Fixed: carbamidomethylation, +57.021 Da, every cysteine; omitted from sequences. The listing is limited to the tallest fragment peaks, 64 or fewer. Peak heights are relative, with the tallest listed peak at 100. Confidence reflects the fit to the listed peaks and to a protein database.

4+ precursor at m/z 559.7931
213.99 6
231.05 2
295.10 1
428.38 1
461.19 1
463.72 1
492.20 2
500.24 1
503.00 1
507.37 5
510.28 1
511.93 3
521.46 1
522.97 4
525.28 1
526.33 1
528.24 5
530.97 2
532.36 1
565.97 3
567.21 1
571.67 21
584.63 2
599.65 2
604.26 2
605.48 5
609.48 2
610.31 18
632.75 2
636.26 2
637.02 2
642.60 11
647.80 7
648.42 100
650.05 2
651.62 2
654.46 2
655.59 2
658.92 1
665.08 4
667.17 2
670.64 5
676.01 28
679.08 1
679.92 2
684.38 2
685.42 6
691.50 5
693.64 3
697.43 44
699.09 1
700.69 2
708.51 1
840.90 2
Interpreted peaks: y6 = 685.42; y10++ = 584.63; y15+++ = 571.67; y17+++ = 648.42; y18+++ or b18+++ = 697.43
Potential peptides: {"FM(+15.99)DDTSRSIIRNVKGPVRE": "99%"}
Formula: C94H158N30O31S
Monoisotopic mass: 2235.1430 Da
Precursor error: +0.1 ppm
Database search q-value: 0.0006
From protein: Small ribosomal subunit protein eS28A (rps2801, P0CT79)
Location: 33-51
Neutral mass: 2235.143 Da

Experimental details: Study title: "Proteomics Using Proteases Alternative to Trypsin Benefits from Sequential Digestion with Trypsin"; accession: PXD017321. Sample species: Schizosaccharomyces pombe OY26. Sample conditions: strain: oy26; material: whole cell lysate; extract: in-gel digest with GluC. Proteins were subjected to digestion with Glu-C. Note that the data were acquired on LTQ Orbitrap Elite with CID fragmentation. The fragment scans are low resolution (about ±0.5 m/z).